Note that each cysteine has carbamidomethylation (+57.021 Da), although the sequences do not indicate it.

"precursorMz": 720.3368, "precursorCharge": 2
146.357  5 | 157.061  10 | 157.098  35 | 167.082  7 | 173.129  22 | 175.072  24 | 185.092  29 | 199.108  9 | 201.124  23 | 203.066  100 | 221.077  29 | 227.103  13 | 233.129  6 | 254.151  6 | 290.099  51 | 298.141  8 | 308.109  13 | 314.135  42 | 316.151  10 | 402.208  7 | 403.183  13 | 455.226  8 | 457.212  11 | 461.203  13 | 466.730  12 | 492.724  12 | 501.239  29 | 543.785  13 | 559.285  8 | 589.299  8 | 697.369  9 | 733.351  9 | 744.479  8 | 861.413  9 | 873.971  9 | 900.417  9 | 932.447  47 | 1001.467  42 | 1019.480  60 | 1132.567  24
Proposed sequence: SPEFKGSQASLSDS (prob. 0.99)
Molecular formula: C60H94N16O25
Calculated mass: 1438.6576 Da
Precursor error: +1.0 ppm
Explained intensity: 83%
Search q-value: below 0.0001
Taxon: Mus musculus
Neutral mass: 1438.659 Da
Peak labels:
146.357  5 unassigned | 157.061  10 unassigned | 157.098  35 a2 | 167.082  7 b2-H2O | 173.129  22 internal SL-CO | 175.072  24 unassigned | 185.092  29 b2 | 199.108  9 internal PE-CO | 201.124  23 internal SL | 203.066  100 y2-H2O | 221.077  29 y2 | 227.103  13 internal PE | 233.129  6 unassigned | 254.151  6 unassigned | 290.099  51 y3-H2O | 298.141  8 internal LSD-H2O | 308.109  13 y3 | 314.135  42 b3 | 316.151  10 internal LSD | 402.208  7 unassigned | 403.183  13 y4-H2O | 455.226  8 unassigned | 457.212  11 unassigned | 461.203  13 b4 | 466.730  12 b9++ | 492.724  12 unassigned | 501.239  29 b10-H2O++ | 543.785  13 unassigned | 559.285  8 internal PEFKG | 589.299  8 b5 | 697.369  9 unassigned | 733.351  9 b7 | 744.479  8 unassigned | 861.413  9 b8 | 873.971  9 unassigned | 900.417  9 unassigned | 932.447  47 b9 | 1001.467  42 b10-H2O | 1019.480  60 b10 | 1132.567  24 b11

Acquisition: Protease treatment was omitted before the peptides were measured. Mass spectrometer used: Q Exactive.